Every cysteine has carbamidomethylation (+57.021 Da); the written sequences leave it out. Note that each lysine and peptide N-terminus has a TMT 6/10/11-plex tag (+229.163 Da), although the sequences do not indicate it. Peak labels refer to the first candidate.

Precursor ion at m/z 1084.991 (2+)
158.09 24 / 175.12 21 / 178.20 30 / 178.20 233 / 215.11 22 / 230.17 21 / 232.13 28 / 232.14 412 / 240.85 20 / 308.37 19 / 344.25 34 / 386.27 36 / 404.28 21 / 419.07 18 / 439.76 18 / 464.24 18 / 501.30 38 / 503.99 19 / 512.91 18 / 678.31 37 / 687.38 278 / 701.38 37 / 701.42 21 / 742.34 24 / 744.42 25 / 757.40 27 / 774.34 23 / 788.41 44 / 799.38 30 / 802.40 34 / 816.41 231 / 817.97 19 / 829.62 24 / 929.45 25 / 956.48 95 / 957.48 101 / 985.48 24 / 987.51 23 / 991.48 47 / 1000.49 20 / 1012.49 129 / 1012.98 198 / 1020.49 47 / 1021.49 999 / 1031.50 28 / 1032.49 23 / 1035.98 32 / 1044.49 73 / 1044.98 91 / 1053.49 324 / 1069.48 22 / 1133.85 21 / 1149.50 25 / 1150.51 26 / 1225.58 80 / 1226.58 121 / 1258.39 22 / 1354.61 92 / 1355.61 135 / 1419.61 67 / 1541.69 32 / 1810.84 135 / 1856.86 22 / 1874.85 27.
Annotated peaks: 232.14 is y2, 687.38 is y7, 816.41 is b5, 957.48 is y10-CH4SO isotope, 956.48 is y10-CH4SO, 1020.49 is y10, 788.41 is a5, 501.30 is b2, 701.38 is b4, 386.27 is b1, 802.40 is y8, 799.38 is b5-NH3, 1150.51 is b8 isotope, 1149.50 is b8, 158.09 is y1-NH3, 215.11 is y2-NH3, 230.17 is tag ion, 175.12 is y1
Candidate sequences:
#1 RDAEDAM[Oxidation]DAM[Oxidation]DGAVLDGR, 0.99
Molecular formula: C82[13C]4H142N25[15N]O35S2
Order not shown by the fragments: A3-E4, A6-D8, A9-M10, G12-D16

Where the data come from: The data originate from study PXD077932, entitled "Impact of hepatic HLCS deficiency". The sample material stems from Mus musculus. Study of how liver-specific loss of the biotin ligase Hlcs, which removes all biotin-dependent carboxylation, changes the liver proteome. Livers of 24 h fasted Hlcs floxed mice injected with eGFP (control) or iCre virus were pooled in one TMT 10-plex set and fractionated into 24 fractions. Sample details: run type: fraction series; material: liver; genotype: Hlcs floxed; time: 24 h fasted; tmt mix: eGFP-injected control and iCre-injected Hlcs liver knockout; fraction: 23. Digestion enzyme: trypsin. Run on Orbitrap Fusion Lumos, fragmented with HCD.